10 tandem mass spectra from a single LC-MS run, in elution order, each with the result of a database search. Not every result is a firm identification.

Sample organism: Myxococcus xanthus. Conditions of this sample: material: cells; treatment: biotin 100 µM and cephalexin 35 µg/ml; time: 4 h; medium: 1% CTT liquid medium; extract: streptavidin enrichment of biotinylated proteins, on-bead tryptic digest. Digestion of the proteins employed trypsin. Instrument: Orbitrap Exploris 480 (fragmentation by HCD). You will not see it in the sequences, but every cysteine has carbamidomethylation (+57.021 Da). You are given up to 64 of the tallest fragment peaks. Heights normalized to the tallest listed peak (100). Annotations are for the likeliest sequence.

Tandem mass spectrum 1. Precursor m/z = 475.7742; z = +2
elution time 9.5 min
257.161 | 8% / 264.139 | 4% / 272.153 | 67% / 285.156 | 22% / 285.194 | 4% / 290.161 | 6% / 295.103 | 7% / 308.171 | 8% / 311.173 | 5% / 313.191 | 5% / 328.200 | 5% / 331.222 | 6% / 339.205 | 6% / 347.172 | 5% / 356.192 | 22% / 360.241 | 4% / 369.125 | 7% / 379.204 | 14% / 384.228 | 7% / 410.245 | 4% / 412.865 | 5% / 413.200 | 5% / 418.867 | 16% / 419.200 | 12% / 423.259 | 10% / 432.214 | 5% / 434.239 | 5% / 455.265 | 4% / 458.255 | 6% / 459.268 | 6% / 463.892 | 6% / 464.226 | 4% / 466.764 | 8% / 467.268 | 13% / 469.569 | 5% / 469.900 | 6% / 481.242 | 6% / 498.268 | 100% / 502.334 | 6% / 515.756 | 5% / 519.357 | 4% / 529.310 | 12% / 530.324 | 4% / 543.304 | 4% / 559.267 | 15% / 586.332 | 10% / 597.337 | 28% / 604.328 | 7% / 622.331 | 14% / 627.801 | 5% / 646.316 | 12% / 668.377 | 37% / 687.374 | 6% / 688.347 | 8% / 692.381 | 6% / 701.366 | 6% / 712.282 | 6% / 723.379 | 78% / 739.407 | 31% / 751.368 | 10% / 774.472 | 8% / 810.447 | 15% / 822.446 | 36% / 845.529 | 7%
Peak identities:
ion	m/z
y4	459.268
y5	622.331
y6	723.379
y7	822.446
y3-NH3	328.200
b6-H2O	687.374
p-H2O^2	466.764
p-NH3^2	467.268
Assignment: KVTYNVAR (95%)
Probable second peptide in the scan: AAAAAVPPER (2+, m/z 476.76): b4 285.156, b5 356.192, b6 455.265, y4 498.268, y5 597.337, y6 668.377, y7 739.407, y8 810.447

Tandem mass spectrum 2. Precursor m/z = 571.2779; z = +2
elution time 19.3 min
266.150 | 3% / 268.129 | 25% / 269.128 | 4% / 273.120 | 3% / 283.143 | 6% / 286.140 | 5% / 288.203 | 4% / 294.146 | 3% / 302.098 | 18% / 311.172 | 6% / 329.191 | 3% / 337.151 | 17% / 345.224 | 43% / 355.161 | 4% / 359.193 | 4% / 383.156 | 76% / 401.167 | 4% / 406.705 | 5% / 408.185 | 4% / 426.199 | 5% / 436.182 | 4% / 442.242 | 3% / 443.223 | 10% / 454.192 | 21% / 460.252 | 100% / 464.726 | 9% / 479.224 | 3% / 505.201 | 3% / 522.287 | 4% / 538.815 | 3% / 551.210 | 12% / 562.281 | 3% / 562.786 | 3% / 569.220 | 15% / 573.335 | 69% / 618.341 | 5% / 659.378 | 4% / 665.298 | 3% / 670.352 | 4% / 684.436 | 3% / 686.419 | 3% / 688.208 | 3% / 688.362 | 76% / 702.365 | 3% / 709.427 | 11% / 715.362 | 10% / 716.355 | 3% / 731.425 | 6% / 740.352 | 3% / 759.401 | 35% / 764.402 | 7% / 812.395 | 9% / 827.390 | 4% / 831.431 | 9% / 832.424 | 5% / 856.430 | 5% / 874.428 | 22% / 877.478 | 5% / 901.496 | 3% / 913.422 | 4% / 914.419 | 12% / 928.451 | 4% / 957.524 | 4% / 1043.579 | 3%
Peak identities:
ion	m/z
y6	688.362
y7	759.401
b3	383.156
b4	454.192
y6-H2O	670.352
b4-H2O	436.182
a3	355.161
a4	426.199
p-H2O^2	562.281
p-H2O^2 iso1	562.786
Assignment: (ac)-NEPATVTDPR (50%)

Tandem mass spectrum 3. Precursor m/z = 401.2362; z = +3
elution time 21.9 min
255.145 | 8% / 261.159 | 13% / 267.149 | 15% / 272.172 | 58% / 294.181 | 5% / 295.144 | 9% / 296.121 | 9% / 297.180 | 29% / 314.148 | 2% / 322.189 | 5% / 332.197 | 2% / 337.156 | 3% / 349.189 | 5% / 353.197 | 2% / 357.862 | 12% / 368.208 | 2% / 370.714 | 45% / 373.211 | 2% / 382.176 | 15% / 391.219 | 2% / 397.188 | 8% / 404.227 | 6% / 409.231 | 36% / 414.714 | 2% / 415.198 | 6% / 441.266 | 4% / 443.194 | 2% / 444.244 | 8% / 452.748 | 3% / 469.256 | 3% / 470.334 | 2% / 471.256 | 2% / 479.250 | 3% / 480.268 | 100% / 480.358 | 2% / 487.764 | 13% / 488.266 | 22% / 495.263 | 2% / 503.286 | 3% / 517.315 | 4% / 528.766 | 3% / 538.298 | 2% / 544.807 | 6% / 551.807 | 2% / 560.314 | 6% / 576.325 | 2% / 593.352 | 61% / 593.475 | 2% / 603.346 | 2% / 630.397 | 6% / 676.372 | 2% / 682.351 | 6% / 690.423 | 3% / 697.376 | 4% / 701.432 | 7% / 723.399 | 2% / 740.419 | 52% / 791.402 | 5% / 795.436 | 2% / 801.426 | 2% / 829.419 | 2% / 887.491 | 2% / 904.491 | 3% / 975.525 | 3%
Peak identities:
ion	m/z
y2	294.181
y5	676.372
y6	791.402
y7	904.491
y7^2	452.748
y8	975.525
y8^2	488.266
y9^2	544.807
Assignment: LLALDRPEFK (90%)
Probable second peptide in the scan: EPSFFLAHPR (3+, m/z 400.88): y2 272.172, y3 409.231, y4 480.268, y5 593.352, y6 740.419, y7 887.491

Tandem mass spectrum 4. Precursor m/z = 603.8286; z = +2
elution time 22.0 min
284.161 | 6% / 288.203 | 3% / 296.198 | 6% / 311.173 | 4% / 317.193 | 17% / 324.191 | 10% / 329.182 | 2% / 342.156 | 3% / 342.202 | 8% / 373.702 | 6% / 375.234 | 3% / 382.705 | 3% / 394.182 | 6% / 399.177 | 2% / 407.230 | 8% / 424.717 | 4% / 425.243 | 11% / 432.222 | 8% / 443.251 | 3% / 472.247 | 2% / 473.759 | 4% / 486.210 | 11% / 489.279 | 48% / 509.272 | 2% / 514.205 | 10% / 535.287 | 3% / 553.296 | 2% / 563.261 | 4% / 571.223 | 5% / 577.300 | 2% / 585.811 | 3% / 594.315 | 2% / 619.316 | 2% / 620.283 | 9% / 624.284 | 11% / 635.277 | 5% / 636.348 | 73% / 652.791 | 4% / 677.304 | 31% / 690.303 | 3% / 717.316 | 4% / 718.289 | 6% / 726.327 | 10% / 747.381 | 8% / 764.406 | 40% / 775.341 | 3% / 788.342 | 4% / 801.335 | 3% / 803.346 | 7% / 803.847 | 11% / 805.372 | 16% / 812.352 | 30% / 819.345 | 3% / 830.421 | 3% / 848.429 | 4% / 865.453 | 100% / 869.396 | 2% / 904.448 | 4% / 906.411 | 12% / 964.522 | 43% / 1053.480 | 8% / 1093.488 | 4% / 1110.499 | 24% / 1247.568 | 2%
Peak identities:
ion	m/z
y2	288.203
y3	375.234
y5	489.279
y6	636.348
y7	764.406
y7^2	382.705
y8	865.453
y9	964.522
b3	342.202
b4	443.251
y5-NH3	472.247
y6-NH3	619.316
y7-NH3	747.381
y7-H2O^2	373.702
y8-NH3	848.429
y8-NH3^2	424.717
y9-H2O^2	473.759
b3-H2O	324.191
b4-H2O	425.243
b5-H2O	553.296
int VTQ-H2O	311.173
int VTQ	329.182
Assignment: ELVTQFGGSLR (99%)
Probable second peptide in the scan: ALGDFGHGFTQGGMDAAR (3+, m/z 603.28): y3 317.193, y4 432.222, y5 563.261, y6 620.283, y7 677.304, y9 906.411, y10 1053.480, y11 1110.499

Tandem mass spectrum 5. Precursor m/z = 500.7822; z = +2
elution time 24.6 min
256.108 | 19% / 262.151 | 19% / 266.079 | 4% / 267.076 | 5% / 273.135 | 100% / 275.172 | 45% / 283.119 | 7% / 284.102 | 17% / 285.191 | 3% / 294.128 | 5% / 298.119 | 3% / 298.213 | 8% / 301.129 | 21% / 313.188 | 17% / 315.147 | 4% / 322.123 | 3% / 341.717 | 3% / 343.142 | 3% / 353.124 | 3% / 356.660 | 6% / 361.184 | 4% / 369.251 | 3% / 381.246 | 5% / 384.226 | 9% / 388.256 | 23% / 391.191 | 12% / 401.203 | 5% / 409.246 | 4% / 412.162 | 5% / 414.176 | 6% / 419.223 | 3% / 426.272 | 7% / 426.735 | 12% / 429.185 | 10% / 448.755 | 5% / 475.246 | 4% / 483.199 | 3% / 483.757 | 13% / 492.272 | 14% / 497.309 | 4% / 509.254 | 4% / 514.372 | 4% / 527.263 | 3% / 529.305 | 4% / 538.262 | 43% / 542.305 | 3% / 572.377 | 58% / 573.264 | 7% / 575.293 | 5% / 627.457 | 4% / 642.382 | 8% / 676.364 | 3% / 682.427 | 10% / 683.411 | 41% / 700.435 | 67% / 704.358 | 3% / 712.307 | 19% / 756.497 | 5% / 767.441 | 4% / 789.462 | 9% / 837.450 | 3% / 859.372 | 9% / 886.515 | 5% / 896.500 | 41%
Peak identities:
ion	m/z
y3	275.172
y4	388.256
y6	572.377
y7	700.435
y8	886.515
b2	301.129
b3	429.185
y7-NH3	683.411
b2-H2O	283.119
b2-NH3	284.102
b3-NH3	412.162
b4-NH3	483.199
a2	273.135
p-NH3^2	492.272
int ALI	298.213
int QAL	313.188
int WQ	315.147
int ALIA	369.251
int QALI	426.272
Assignment: NWQALIAGK (99%)

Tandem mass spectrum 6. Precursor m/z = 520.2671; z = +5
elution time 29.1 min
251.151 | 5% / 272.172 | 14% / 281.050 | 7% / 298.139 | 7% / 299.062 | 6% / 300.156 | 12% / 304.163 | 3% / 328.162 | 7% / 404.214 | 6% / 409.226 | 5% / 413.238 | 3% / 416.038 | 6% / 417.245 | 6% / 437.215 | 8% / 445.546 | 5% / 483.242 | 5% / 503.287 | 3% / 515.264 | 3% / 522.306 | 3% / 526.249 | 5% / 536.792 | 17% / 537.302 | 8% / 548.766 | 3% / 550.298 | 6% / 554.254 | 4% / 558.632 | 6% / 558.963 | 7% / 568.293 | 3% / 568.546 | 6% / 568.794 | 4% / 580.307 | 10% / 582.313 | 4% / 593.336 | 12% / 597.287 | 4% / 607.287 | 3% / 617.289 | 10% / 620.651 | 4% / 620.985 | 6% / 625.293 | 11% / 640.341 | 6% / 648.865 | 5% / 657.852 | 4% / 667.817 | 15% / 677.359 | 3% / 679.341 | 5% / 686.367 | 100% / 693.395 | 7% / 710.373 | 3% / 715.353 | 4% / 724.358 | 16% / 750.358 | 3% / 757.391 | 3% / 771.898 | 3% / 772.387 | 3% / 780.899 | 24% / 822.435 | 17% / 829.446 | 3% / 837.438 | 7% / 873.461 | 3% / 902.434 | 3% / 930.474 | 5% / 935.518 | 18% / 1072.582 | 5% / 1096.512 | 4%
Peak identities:
ion	m/z
y4	404.214
y5	503.287
y6	640.341
y8	902.434
y10	1096.512
y10^2	548.766
y11^2	617.289
y12^2	667.817
y12^3	445.546
y13^2	724.358
y13^3	483.242
y14^2	780.899
y15^2	837.438
y15^3	558.632
y16^3	582.313
y17^2	930.474
y17^3	620.651
y21^3	757.391
b4	328.162
b6	554.254
b7	625.293
y13-H2O^2	715.353
y14-H2O^2	771.898
y14-NH3^2	772.387
b7-H2O	607.287
int PEA	298.139
int ALD	300.156
int LDAI	413.238
int PEALD	526.249
int PEALDA	597.287
y15^3 iso1	558.963
y17^3 iso1	620.985
Assignment: GAAQPEALDAILLTHGHFDHVGEAK (99%)
Probable second peptide in the scan: GMGELHLEIYIER (3+, m/z 520.60): y2 304.163, y3 417.245, y4 580.307, y5 693.395, y6 822.435, y7 935.518, y8 1072.582

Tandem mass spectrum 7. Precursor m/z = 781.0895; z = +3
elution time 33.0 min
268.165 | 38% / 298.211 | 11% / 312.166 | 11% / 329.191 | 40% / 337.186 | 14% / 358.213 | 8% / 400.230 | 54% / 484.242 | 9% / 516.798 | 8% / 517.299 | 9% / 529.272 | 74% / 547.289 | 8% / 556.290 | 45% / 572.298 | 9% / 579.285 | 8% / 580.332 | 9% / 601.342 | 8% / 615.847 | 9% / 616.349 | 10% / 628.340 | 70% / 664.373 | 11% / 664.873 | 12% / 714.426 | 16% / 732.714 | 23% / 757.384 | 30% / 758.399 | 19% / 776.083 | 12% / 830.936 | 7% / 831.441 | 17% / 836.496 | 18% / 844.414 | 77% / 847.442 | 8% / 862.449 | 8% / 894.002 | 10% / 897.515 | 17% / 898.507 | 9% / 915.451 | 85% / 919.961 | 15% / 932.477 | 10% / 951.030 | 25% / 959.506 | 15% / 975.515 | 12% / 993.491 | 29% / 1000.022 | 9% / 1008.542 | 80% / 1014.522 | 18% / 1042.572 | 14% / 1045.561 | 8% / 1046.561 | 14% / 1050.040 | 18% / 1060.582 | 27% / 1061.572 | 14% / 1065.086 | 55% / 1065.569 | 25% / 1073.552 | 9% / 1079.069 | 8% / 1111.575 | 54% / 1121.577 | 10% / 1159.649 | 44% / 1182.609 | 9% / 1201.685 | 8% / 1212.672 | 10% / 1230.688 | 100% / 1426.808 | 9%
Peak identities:
ion	m/z
y3	329.191
y4	400.230
y5	529.272
y6	628.340
y7	757.384
y8	844.414
y9	915.451
y10	1014.522
y11	1111.575
y11^2	556.290
y12	1182.609
y20^2	1079.069
b3	298.211
b8	897.515
b9	1060.582
b10	1159.649
b10^2	580.332
b11	1230.688
b11^2	615.847
b12^2	664.373
b13	1426.808
y3-NH3	312.166
y11-H2O^2	547.289
b9-H2O	1042.572
b11-H2O	1212.672
b20-H2O^2	1046.561
int VAP	268.165
int PVASE	484.242
b11^2 iso1	616.349
b12^2 iso1	664.873
Assignment: AILFTIHTYVAPVASEVEAPGR (99%)
Probable second peptide in the scan: FPLFGDLTEHLNPDEKELTK (3+, m/z 781.73): b3 358.213, y7 862.449, y8 959.506, y9 1073.552

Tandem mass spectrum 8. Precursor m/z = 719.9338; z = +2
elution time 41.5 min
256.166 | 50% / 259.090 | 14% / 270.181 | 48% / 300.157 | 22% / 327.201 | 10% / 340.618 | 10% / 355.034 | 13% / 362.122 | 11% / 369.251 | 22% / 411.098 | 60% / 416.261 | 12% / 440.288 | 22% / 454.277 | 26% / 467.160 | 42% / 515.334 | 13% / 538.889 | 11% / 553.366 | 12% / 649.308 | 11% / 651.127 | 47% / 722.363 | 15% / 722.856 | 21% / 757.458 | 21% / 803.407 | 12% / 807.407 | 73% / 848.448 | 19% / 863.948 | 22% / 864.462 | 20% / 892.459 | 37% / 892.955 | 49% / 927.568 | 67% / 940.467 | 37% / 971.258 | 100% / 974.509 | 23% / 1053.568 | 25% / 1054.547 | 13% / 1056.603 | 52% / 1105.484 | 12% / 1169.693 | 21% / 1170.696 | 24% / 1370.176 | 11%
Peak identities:
ion	m/z
y4	416.261
y5	515.334
y7	757.458
y9	927.568
y10	1056.603
y11	1169.693
b3	270.181
int LEG	300.157
y11 iso1	1170.696
Assignment: GIVLEGLELVAVAR (90%)

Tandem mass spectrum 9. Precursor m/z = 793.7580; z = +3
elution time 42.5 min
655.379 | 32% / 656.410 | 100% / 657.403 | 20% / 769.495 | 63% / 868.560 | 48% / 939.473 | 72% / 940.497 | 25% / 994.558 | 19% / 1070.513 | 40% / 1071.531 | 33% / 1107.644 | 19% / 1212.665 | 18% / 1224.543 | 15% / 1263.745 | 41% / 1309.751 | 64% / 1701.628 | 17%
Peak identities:
ion	m/z
y6	656.410
y7	769.495
y8	868.560
y12	1309.751
y12^2	655.379
b10	939.473
b11	1070.513
Assignment: MPPGAMLAVAMPESQVLPLLTGR (60%)

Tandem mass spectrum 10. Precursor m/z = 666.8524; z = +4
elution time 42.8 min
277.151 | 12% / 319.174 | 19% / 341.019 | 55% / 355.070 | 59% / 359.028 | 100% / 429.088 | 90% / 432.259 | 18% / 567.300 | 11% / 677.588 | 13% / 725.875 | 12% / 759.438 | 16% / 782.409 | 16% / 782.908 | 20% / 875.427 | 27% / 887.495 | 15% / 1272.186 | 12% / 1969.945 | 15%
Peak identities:
ion	m/z
y4	567.300
y12^2	725.875
y13^2	782.409
b8	875.427
y13^2 iso1	782.908
Assignment: GFLKDDAQLLISDNAHVIFPWHK (60%)